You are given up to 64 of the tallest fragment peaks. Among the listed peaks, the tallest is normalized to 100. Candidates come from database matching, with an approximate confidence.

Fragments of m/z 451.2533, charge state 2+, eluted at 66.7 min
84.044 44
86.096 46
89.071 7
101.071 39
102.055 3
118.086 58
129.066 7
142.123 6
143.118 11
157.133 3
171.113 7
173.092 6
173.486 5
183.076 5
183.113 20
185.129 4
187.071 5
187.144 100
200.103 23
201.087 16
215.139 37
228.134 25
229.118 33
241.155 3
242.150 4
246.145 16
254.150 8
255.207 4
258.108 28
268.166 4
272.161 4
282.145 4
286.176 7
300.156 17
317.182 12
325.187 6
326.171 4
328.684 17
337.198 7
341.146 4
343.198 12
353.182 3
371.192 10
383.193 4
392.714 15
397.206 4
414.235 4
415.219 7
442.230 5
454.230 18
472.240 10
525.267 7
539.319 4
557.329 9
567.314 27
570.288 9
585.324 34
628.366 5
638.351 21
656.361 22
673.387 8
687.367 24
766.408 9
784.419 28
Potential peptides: not identified

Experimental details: The biological source of the sample is Homo sapiens. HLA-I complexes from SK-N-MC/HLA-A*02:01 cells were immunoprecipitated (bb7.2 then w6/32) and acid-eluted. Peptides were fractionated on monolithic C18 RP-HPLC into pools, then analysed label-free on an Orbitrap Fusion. Sample conditions: run type: fraction series; strain: SK-N-MC expressing HLA-A*02:01; material: cells; health: Ewing sarcoma; treatment: interferon gamma; dose: 100 IU/mL; time: 24 h; extract: HLA class I peptides (bb7.2 immunoprecipitation); fraction: 8. Digestion protocol: none (no protease). Instrument: Orbitrap Fusion (fragmentation by HCD).